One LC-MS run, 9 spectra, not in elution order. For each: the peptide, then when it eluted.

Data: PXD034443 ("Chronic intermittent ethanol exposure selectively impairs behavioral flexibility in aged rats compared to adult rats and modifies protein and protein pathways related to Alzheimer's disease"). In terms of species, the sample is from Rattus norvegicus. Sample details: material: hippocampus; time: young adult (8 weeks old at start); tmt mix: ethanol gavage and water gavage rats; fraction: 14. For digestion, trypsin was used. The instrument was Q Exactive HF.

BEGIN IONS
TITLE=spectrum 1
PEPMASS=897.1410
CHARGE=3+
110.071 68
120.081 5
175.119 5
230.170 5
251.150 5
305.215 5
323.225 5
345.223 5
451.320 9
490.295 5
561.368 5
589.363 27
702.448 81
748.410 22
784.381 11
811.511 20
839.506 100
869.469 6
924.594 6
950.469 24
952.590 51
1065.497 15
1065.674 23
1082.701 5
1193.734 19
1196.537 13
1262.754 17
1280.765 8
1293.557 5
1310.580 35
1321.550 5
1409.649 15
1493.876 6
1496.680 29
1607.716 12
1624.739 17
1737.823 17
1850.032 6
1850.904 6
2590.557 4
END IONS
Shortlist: {"(+304.21)-QGVLHLLQSVNMDSDQFQLGR": "99%"}
Explained peaks: 839.506 b5, 702.448 b4, 110.071 imm(H), 952.590 b6, 1310.580 y11, 1496.680 y13, 589.363 b3, 950.469 y8, 1065.674 b7, 748.410 y6, 811.511 a5, 1193.734 b8, 1737.823 y15, 1262.754 b9-H2O, 1624.739 y14, 1409.649 y12, 1065.497 y9, 1196.537 y10, 1607.716 y14-NH3, 1280.765 b9, 924.594 a6, 1850.904 y16, 1493.876 b11, 120.081 imm(F), 251.150 internal LH, 490.295 b2, 175.119 y1, 561.368 a3, 305.215 intact tag, 345.223 y3, 1293.557 y11-NH3
tR = 89.2 min

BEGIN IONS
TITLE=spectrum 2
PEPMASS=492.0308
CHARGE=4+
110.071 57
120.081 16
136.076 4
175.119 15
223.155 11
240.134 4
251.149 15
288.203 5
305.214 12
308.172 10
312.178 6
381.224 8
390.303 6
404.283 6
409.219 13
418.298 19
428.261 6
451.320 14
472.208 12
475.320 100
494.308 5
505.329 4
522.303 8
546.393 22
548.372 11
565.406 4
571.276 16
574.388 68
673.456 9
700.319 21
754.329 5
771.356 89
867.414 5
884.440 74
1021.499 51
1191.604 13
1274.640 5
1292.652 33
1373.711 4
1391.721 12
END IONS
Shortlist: {"(+304.21)-LGVVTGLHLAEVC(+57.02)HR": "99%"}
Explained peaks: 475.320 b2, 771.356 y6, 884.440 y7, 574.388 b3, 110.071 imm(H), 1021.499 y8, 1292.652 y11, 546.393 a3, 700.319 y5, 418.298 b1, 571.276 y4, 175.119 y1, 251.149 internal LH, 1191.604 y10, 409.219 internal TGLH, 472.208 y3, 305.214 intact tag, 1391.721 y12, 223.155 internal LH-CO, 308.172 internal GLH, 673.456 b4, 390.303 a1, 312.178 y2, 867.414 y7-NH3, 1274.640 y11-H2O, 754.329 y6-NH3, 1373.711 y12-H2O
tR = 60.9 min

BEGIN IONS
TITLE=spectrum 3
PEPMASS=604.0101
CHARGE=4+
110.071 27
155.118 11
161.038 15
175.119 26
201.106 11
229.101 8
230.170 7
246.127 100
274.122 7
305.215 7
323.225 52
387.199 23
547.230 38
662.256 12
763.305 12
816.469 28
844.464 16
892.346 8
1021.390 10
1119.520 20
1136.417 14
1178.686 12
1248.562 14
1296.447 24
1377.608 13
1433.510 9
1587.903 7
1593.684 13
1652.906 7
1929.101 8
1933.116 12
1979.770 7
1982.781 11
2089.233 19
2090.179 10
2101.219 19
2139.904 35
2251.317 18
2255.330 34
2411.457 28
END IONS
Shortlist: {"(+304.21)-C(+57.02)IPASFHC(+57.02)DEETDC(+57.02)PDR": "99%"}
Explained peaks: 547.230 y4, 110.071 imm(H), 175.119 y1, 1296.447 y10, 387.199 y3, 1136.417 y9, 662.256 y5, 763.305 y6, 1021.390 y8, 1433.510 y11, 892.346 y7, 305.215 intact tag
tR = 30.9 min

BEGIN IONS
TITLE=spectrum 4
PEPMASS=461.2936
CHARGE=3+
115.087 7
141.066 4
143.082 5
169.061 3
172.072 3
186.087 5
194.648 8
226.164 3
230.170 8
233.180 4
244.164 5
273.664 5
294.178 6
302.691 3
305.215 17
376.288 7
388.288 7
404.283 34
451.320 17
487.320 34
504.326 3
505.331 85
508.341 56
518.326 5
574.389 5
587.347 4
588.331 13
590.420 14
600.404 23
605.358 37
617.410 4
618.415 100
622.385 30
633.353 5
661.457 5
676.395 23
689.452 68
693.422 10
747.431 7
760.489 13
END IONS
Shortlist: {"(+304.21)-VTLAANGK(+304.21)": "99%"}
Explained peaks: 618.415 b3, 505.331 b2, 689.452 b4, 508.341 y2, 605.358 y3-NH3, 404.283 b1, 487.320 b2-H2O, 622.385 y3, 600.404 b3-H2O, 676.395 y4-NH3, 305.215 intact tag, 451.320 y1, 590.420 a3, 760.489 b5, 693.422 y4, 376.288 a1, 747.431 y5-NH3, 115.087 internal AA-CO, 661.457 a4, 143.082 internal AA, 186.087 internal AN, 226.164 y1^2+, 172.072 internal NG
tR = 48.0 min

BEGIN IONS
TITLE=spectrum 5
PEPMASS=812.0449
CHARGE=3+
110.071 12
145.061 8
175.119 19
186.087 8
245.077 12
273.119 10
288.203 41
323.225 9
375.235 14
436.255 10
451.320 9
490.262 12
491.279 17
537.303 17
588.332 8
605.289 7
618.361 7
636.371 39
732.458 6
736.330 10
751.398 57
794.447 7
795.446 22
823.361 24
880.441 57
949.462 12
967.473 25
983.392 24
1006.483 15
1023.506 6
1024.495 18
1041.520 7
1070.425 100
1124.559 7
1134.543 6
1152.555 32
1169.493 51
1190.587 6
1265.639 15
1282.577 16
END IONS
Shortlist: {"(+304.21)-MTVDESGQLVSC(+57.02)SMDDTVR": "99%"}
Explained peaks: 1070.425 y9, 751.398 b4, 880.441 b5, 1169.493 y10, 636.371 b3, 1152.555 b8, 967.473 b6, 823.361 y7, 983.392 y8, 175.119 y1, 1024.495 b7, 537.303 b2, 1282.577 y11, 1265.639 b9, 1006.483 b7-H2O, 375.235 y3, 490.262 y4, 949.462 b6-H2O, 245.077 internal DE, 273.119 internal SGQ, 436.255 b1, 736.330 y6, 186.087 internal GQ, 145.061 internal SG, 605.289 y5, 618.361 b3-H2O, 1124.559 a8, 1134.543 b8-H2O
tR = 69.8 min

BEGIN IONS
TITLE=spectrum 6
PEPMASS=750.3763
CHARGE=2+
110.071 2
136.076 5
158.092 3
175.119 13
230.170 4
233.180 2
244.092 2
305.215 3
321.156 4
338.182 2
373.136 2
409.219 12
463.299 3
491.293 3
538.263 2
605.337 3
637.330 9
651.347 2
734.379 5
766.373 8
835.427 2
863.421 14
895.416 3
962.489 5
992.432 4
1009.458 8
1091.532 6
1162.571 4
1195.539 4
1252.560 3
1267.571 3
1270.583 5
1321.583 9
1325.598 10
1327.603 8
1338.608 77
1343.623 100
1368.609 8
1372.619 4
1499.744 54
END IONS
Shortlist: {"(+304.21)-WNEEVEAYR": "99%"}
Explained peaks: 1499.744 p, 863.421 b4, 175.119 y1, 409.219 y3, 637.330 y5, 1009.458 y8, 766.373 y6, 1091.532 b6, 136.076 imm(Y), 962.489 b5, 734.379 b3, 992.432 y8-NH3, 1162.571 b7, 321.156 y2-NH3, 491.293 b1, 895.416 y7, 305.215 intact tag, 158.092 y1-NH3, 605.337 b2, 463.299 a1, 338.182 y2, 373.136 internal NEE, 835.427 a4, 538.263 y4
tR = 53.6 min

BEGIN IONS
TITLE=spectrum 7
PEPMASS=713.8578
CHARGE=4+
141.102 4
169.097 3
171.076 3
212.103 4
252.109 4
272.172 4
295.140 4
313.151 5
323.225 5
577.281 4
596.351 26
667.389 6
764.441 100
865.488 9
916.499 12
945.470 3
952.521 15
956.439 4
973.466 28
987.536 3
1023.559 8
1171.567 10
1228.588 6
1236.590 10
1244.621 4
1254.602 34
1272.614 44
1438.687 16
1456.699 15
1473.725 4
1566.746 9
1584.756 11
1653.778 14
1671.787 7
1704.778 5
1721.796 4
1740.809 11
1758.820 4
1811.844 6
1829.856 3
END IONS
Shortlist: {"(+304.21)-NHDSSQPTTPSQSSAASTPAPNLPR": "99%"}
Explained peaks: 764.441 y7, 1272.614 b9, 1254.602 b9-H2O, 973.466 b6, 596.351 y5, 1438.687 b11-H2O, 1456.699 b11, 952.521 y9, 1653.778 b13-H2O, 1584.756 b12, 1740.809 b14-H2O, 1171.567 b8, 865.488 y8, 1566.746 b12-H2O, 1023.559 y10, 1671.787 b13, 1811.844 b15-H2O, 667.389 y6, 313.151 internal SQP, 272.172 y2, 212.103 internal PN, 295.140 internal SQP-H2O, 956.439 b6-NH3, 577.281 b8-H2O^2+, 141.102 internal PA-CO, 1244.621 a9, 1758.820 b14, 169.097 internal PA, 945.470 a6, 1829.856 b15
tR = 31.9 min

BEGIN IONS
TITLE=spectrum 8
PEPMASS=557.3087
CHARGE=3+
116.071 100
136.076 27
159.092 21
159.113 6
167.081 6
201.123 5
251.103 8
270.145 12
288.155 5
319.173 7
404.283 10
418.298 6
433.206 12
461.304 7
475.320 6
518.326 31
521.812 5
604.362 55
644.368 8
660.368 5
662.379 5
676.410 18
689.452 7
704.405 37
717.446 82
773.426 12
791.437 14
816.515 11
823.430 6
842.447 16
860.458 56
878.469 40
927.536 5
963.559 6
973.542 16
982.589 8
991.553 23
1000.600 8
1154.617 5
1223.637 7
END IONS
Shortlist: {"(+304.21)-VGGWSSIYSVTIP": "99%"}
Explained peaks: 116.071 y1, 860.458 b6-H2O, 878.469 b6, 704.405 b4, 518.326 b3, 136.076 imm(Y), 991.553 b7, 159.092 imm(W), 676.410 a4, 973.542 b7-H2O, 791.437 b5, 270.145 internal SSI-H2O, 773.426 b5-H2O, 404.283 b1, 251.103 internal YS, 1223.637 b9-H2O, 461.304 b2, 963.559 a7, 288.155 internal SSI, 201.123 internal SI, 1154.617 b8
tR = 102.4 min

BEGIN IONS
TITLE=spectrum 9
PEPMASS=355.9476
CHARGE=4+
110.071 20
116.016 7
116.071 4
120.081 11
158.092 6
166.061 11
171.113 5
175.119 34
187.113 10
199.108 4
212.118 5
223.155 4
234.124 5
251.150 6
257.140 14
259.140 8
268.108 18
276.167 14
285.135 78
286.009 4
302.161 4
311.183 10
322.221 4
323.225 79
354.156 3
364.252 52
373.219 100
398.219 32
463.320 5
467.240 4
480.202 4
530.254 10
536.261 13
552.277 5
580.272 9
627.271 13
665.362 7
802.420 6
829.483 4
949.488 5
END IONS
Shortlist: {"(+304.21)-FHLC(+57.02)SVPTR": "95%"}
Explained peaks: 373.219 y3, 175.119 y1, 110.071 imm(H), 276.167 y2, 120.081 imm(F), 187.113 y3^2+, 259.140 y2-NH3, 158.092 y1-NH3, 949.488 b5
tR = 32.0 min